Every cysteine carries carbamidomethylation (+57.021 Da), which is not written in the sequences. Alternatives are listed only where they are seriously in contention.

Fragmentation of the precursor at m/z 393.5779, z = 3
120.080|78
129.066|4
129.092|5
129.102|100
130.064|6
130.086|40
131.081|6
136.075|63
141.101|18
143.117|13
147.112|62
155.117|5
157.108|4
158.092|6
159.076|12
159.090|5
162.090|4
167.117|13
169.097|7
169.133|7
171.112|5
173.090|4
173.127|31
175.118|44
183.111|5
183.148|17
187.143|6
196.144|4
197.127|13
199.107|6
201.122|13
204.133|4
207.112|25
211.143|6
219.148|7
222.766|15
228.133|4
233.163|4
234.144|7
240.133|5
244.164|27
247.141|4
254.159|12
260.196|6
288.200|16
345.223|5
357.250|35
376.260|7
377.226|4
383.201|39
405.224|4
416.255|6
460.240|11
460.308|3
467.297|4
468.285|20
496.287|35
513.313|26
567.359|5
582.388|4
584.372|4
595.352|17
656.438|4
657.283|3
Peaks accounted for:
y1+ +K	147.112
y2+ +L	260.196
y3+ +P	357.250
y5+ +VQ	584.372
b2+ +RP	254.159
b3+ +E	383.201
b4+ +I	496.287
b5+ +V	595.352
y1-H2O+	129.102
y1-NH3+	130.086
y4-H2O+	467.297
y4-NH3+	468.285
b4-NH3++	240.133
a5+	567.359
Sequence: RPEIVVQPLK (prob. 99%)
Chemical formula: C54H95N15O14; Theoretical neutral mass: 1177.7183 Da; Bonds covered: 7 of 9; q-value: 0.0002; From protein: MAGUK p55 subfamily member 7 (Mpp7, Q8BVD5); Order not shown by the fragments: R1-P2, V6-Q7

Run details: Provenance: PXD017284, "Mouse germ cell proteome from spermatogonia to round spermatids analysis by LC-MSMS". The sample comes from Mus musculus. Experimental condition: material: male germ cells; fraction: fraction 4. The digestion used trypsin. Instrument = Q Exactive HF; fragmentation = HCD.